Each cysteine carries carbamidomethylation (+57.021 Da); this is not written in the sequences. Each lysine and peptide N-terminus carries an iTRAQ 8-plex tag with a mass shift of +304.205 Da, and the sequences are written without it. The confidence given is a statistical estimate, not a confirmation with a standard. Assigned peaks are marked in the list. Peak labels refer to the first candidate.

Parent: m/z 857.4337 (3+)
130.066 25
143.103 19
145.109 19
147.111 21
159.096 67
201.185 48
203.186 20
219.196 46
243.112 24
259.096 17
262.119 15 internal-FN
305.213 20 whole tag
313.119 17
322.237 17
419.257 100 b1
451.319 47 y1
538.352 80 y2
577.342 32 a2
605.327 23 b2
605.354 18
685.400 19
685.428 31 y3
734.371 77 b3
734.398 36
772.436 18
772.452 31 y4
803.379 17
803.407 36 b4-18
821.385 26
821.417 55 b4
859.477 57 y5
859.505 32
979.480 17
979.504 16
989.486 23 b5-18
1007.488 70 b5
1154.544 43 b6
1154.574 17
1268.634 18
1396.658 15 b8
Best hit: NWESWFNQSDISSFSK
Match confidence: very strong
Lower-ranked matches: none
Modified residues: only the fixed ones; Chemical formula: C103[13C]14H168N28[15N]2O35; Calculated monoisotopic mass: 2569.2699 Da; Neutral mass: 2569.279 Da

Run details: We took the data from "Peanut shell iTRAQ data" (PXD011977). Taxonomy: Arachis hypogaea. Recorded for this sample: run type: fraction series; material: shell; extract: high-pH reversed-phase peptide fraction; itraq channels: mixed treatment conditions. Proteins were proteolysed with trypsin. Acquisition instrument: TripleTOF 5600.